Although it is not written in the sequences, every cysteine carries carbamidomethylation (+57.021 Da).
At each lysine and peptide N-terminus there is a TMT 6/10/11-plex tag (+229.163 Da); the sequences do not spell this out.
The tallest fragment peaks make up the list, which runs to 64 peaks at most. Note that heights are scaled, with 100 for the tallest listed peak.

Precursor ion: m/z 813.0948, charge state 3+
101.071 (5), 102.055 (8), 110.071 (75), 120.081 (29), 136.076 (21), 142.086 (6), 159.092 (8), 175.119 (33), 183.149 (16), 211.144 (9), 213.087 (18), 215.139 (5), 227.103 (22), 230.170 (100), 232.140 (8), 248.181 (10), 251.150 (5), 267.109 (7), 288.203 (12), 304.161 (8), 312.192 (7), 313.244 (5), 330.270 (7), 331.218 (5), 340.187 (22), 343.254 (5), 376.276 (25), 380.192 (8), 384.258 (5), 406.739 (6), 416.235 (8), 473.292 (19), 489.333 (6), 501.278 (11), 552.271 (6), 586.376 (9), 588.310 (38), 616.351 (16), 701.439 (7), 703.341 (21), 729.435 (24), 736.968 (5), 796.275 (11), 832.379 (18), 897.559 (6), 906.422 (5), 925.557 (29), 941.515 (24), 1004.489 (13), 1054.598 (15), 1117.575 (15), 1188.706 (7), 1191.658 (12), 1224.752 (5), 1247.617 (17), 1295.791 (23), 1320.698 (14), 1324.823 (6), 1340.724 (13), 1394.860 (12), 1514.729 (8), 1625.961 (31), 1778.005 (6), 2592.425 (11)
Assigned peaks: 175.119 y1 +R; 304.161 y2 +E; 1004.489 y8; 1117.575 y9 +I; 416.235 b2 +AD; 616.351 b4 +LS; 729.435 b5 +I; 941.515 b7 +PD; 1054.598 b8 +L; 1191.658 b9 +H; 1320.698 b10 +E; 701.439 a5; 380.192 internal LHE; 102.055 Imm-E; 110.071 Imm-H; 230.170 whole tag
Suggested sequence: ADLSIPDLHEIVTEELEER
Certainty: 99%
Other possibilities: none close
Chemical formula: C103[13C]4H174N25[15N]O38
Monoisotopic mass: 2436.2587 Da
Precursor mass error: +1.6 ppm
Cleavages seen: 10 of 18
Neutral mass: 2436.263 Da
Order taken from the database: A1-D2, L3-S4, P6-D7, V12-E17

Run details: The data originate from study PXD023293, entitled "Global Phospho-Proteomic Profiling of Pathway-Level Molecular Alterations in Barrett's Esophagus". The sample was taken from Homo sapiens. The sample: material: esophageal biopsy; multiplexed: Barrett's esophagus, paired adjacent normal and non-Barrett's control biopsies. Peptides were produced with trypsin as the protease. Acquisition instrument: Q Exactive HF-X. Fragment m/z values are singly charged equivalents where a charge could be assigned, and as recorded otherwise.